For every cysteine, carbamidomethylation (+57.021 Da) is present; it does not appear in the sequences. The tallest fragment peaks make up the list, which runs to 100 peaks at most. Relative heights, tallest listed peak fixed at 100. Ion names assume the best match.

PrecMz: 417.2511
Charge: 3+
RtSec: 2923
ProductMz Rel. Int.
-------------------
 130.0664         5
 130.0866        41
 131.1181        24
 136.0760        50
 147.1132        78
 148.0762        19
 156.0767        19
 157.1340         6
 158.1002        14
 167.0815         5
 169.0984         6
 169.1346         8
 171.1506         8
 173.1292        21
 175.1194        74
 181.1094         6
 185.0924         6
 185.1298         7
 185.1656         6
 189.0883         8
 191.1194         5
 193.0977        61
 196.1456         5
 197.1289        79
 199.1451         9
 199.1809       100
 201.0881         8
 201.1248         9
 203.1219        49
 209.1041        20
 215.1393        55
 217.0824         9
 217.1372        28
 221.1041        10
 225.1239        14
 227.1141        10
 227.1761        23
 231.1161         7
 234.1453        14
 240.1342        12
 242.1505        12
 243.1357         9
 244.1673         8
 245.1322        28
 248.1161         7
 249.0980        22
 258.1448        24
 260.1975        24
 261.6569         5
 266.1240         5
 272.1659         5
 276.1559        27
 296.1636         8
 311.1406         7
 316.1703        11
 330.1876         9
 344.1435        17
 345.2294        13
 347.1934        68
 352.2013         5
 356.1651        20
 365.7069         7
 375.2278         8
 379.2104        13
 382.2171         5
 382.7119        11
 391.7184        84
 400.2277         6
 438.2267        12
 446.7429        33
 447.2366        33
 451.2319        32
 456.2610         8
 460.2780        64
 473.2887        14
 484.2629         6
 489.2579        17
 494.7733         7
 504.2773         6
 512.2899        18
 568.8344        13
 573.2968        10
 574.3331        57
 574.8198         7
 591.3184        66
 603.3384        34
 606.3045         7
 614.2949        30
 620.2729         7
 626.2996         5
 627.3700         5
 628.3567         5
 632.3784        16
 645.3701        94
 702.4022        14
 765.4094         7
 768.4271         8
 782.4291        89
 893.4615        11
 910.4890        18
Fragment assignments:
  175.1194 y1 +R
  345.2294 y3 +AV
  473.2887 y4 +Q
  574.3331 y5 +T
  645.3701 y6 +A
  782.4291 y7 +H
  391.7184 y7++
  910.4890 y8 +Q
  512.2899 y9++ +L
  568.8344 y10++ +L
  227.1761 b2 +LL
  456.2610 y4-NH3
  765.4094 y7-NH3
  382.7119 y7-H2O++
  893.4615 y8-NH3
  446.7429 y8-H2O++
  447.2366 y8-NH3++
  199.1809 a2
  379.2104 internal-LQH
Leading candidate: LLLQHATQAVR (prob. 99%)
Modifications: none
Calculated mass: 1248.7303 Da
Bonds covered: 9 of 10
Neutral mass: 1248.731 Da

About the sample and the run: The sample analysed here came from Bombyx mori. Sample conditions: material: whole animal; time: pupa, day 3 post-pupation; stage: pupa. The digest was prepared with trypsin. How were the spectra acquired? On Orbitrap Exploris 480, using HCD.